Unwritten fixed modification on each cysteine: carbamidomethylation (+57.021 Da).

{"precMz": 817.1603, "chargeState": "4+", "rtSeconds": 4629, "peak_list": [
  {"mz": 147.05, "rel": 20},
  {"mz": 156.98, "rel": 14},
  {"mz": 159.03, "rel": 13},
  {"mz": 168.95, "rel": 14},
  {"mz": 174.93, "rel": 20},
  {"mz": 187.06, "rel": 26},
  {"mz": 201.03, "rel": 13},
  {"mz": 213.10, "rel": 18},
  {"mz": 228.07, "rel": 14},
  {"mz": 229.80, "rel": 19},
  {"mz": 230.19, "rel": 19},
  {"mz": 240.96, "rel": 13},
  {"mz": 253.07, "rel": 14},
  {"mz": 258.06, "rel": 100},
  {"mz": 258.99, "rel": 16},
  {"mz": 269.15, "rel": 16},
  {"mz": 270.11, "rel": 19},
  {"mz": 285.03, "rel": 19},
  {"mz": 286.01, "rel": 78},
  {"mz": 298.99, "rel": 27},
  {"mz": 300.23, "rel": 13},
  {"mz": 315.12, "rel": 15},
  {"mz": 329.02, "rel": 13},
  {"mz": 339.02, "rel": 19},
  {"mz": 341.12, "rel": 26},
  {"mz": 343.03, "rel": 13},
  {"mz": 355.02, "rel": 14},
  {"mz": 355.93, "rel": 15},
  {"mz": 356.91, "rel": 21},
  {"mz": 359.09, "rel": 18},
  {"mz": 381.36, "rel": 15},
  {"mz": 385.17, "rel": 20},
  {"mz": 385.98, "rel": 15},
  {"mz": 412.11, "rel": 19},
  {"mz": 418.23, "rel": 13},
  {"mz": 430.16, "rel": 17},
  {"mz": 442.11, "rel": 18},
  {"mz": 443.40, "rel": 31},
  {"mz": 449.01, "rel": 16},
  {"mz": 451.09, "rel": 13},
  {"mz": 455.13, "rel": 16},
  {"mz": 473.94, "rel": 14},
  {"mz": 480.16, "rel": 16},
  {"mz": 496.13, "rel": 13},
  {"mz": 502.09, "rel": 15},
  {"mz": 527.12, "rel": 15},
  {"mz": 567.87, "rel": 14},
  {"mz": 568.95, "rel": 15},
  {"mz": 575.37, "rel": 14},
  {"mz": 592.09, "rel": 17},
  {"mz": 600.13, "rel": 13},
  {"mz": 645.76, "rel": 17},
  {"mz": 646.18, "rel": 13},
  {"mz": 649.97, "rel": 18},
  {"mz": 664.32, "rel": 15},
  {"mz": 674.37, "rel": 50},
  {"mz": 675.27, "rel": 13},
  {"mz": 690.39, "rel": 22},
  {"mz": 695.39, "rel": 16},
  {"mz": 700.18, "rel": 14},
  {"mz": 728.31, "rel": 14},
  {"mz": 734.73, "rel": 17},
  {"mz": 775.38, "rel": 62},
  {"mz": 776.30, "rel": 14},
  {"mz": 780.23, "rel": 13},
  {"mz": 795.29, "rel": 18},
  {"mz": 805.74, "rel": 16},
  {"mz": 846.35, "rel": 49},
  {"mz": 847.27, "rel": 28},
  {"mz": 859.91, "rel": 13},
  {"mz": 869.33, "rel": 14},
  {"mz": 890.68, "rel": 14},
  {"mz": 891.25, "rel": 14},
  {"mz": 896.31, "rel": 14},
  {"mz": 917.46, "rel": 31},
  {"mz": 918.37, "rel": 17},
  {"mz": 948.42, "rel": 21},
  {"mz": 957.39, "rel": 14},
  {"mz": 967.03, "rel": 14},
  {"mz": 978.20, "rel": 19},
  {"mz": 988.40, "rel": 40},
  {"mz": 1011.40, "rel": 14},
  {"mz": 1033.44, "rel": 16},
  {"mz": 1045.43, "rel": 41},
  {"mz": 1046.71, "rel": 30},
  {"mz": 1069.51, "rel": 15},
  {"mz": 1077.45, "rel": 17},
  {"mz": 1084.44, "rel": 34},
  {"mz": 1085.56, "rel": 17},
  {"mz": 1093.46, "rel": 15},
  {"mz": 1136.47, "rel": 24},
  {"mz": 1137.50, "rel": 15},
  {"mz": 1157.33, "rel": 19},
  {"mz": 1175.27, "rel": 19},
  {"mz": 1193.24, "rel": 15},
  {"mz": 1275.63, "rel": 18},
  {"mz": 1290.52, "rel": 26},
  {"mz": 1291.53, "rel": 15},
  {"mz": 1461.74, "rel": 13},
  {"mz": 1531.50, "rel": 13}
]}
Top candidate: none found
Observed mass: 3264.612 Da

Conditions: Proteolysis: trypsin. Fragmentation used: HCD. MS2 resolution: low (0.5 m/z tolerance).